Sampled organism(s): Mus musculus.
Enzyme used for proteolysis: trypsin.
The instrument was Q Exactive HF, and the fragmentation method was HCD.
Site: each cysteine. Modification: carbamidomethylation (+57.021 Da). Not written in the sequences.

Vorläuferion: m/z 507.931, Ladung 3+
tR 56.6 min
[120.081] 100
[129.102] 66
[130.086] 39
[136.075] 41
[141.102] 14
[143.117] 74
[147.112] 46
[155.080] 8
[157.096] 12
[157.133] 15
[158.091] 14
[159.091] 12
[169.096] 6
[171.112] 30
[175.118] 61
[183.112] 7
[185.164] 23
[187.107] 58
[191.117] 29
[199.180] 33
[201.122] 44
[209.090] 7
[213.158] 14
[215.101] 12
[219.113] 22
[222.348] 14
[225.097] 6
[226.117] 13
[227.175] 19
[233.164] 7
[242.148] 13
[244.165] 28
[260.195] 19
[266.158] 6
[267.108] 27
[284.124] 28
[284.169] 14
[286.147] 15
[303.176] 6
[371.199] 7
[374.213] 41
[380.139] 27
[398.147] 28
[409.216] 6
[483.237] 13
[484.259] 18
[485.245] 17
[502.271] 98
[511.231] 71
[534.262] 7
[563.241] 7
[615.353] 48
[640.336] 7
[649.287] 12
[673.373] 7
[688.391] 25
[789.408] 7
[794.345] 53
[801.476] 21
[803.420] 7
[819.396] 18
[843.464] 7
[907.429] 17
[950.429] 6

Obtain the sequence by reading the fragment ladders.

The neutral mass calculated from the precursor m/z 507.931 and charge 3+ is 1520.771 Da.

From a start of water plus a proton (19.018), the y ions read from the C-terminal end:
y1 175.118: +156.100 = R
y2 303.176: +128.058 = Q
y3 374.213: +71.037 = A
y4 502.271: +128.058 = Q
y5 615.353: +113.082 = L/I
y7 843.464: +228.111 = a mass that would fit D + L/I, or E + V, or M + P
End of the y ladder to MH+: 678.31 = a gap, not read here

For the b series, read from the N-terminus and start from a proton (1.007):
b2 267.108: +266.101 = a mass that would fit E + H
b3 398.147: +131.039 = M
b4 511.231: +113.084 = L/I
b ion 794.345: +283.114 = a mass that would fit P + W
b ion 907.429: +113.084 = L/I

From b 511.231, y 843.464 and the neutral mass: 168.09 = a mass that would fit A + P
From b 794.345, y 843.464 and the neutral mass: 115.02 = perhaps D

These singly charged ions give only part of the sequence: <266.101>ML<168.09><115.02>LLQAQR. L = Leu or Ile.

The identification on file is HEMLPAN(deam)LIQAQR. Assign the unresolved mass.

266.101: HE, 266.102 by calculation
168.09: PA, 168.090 by calculation
115.02: N(deam), 115.027 by calculation
Total: 1520.777 Da calculated, 1520.771 Da from the precursor.

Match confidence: almost certain, 99%
Ion assignments: 158.091 (y1-NH3), 175.118 (y1), 267.108 (b2), 284.124 (int PAN(deam)), 286.147 (y2-NH3), 303.176 (y2), 374.213 (y3), 380.139 (b3-H2O), 398.147 (b3), 483.237 (a4), 484.259 (y4-H2O), 485.245 (y4-NH3), 502.271 (y4), 511.231 (b4), 615.353 (y5), 794.345 (b7), 843.464 (y7), 907.429 (b8)